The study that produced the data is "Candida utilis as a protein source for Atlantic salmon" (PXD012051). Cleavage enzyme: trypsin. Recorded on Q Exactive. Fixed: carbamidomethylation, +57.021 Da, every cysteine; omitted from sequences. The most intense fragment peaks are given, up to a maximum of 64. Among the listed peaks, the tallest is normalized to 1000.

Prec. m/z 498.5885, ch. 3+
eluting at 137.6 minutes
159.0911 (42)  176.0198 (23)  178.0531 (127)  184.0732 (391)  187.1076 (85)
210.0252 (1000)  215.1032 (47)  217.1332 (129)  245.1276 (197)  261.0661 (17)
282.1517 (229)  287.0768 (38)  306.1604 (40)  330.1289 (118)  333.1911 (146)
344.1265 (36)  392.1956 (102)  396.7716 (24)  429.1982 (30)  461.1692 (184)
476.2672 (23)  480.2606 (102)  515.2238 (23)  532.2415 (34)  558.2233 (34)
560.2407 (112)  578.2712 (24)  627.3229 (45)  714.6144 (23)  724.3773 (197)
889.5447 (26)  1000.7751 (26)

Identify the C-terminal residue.
Lysine, i.e. K.

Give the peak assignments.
[(333.1911, "y2"), (480.2606, "y3"), (627.3229, "y4"), (724.3773, "y5"), (461.1692, "b4"), (560.2407, "b5"), (532.2415, "a5"), (330.1289, "DVD internal"), (392.1956, "PFF internal"), (429.1982, "DVDV internal"), (578.2712, "PFFW internal"), (159.0911, "Imm-W")]

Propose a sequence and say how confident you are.
MDVDVPLPFFWK (99%)

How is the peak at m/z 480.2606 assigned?
The peak at m/z 480.2606 comes from y3, that is, the last 3 residues (FWK), charge 1+.

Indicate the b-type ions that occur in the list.
b4 and b5.

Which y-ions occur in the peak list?
y2, y3, y4 and y5.